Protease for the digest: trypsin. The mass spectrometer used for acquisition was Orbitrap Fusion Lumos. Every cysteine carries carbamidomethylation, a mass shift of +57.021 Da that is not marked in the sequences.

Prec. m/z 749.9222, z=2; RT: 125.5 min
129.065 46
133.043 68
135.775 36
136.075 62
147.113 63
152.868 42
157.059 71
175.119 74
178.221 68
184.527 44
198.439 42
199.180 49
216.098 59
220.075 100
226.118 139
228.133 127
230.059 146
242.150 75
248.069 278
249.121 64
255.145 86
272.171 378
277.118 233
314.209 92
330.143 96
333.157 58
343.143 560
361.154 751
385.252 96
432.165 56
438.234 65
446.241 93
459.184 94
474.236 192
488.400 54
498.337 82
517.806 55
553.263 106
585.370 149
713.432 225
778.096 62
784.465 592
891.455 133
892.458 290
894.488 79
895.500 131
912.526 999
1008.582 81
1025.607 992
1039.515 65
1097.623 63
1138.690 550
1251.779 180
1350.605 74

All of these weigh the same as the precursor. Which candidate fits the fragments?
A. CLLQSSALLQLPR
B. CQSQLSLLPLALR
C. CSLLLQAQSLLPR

C

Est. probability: 99%
Peak labels: 175.119 -> y1 +R, 272.171 -> y2 +P, 385.252 -> y3 +L, 498.337 -> y4 +L, 585.370 -> y5 +S, 713.432 -> y6 +Q, 784.465 -> y7 +A, 912.526 -> y8 +Q, 1025.607 -> y9 +L, 1138.690 -> y10 +L, 1251.779 -> y11 +L, 248.069 -> b2 +CS, 361.154 -> b3 +L, 474.236 -> b4 +L, 255.145 -> y2-NH3, 895.500 -> y8-NH3, 1008.582 -> y9-NH3, 230.059 -> b2-H2O, 343.143 -> b3-H2O, 133.043 -> a1, 220.075 -> a2, 333.157 -> a3, 446.241 -> a4, 216.098 -> internal-QS, 242.150 -> internal-LQ